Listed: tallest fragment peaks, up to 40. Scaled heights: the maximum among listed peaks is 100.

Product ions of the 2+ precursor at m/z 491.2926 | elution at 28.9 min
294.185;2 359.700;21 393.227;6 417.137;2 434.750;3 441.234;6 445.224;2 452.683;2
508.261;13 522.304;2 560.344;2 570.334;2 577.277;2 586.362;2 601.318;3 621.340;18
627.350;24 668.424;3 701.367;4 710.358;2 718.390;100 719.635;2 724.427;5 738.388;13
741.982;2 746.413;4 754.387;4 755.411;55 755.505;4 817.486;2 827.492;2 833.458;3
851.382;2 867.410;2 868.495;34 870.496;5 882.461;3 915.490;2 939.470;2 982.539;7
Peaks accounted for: 294.19 [y2]; 434.75 [y7++]; 570.33 [y4]; 627.35 [y5]; 738.39 [y6-NH3]; 755.41 [y6]; 868.50 [y7]
Interpretation: ILQGLYFK - very high
Modifications: none | Calculated monoisotopic mass: 980.5695 Da | Share of listed intensity explained: 36% | Residues whose order the peaks leave open: L5-Y6, F7-K8

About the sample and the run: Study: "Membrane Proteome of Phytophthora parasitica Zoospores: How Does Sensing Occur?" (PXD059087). The sample was taken from Phytophthora nicotianae. Sample conditions: material: zoospore flagella membrane fraction; time: zoospore stage; medium: V8 liquid medium, then 2% water agar for 7 days, zoospores released in water; extract: membrane-enriched (Mem-PER), SDS-PAGE gel band in-gel tryptic digest. Enzyme: trypsin. Measurements were performed with timsTOF Pro as the instrument.